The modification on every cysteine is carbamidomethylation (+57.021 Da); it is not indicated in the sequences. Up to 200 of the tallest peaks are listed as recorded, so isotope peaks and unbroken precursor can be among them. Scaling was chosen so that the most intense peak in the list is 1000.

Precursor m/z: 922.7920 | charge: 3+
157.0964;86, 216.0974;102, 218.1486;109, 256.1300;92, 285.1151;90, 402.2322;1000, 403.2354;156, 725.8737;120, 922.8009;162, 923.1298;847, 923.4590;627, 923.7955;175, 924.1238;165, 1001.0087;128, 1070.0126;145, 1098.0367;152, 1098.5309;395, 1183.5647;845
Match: GVSQSLGHHIANDTVRDWVYEPSAK (prob. 90%)
Monoisotopic mass: 2765.3521 Da
Error: +0.7 ppm
Intensity explained: 36%
Bond coverage: 6 of 24
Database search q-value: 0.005
Peak annotations:
b2+ 157.0964
internal-SQ 216.0974
y2+ 218.1486
internal-PSA 256.1300
y4+ 402.2322
y4+ isotope 403.2354
y12++ 725.8737
y17++ 1001.0087
y19++ 1098.0367

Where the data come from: Conditions of this sample: organism: Trichodesmium; material: colonies of mixed morphology; setting: open ocean surface, subtropical Atlantic; extract: SDS protein extract, tryptic digest. Protease for the digest: trypsin. Mass spectrometer used: Q Exactive HF.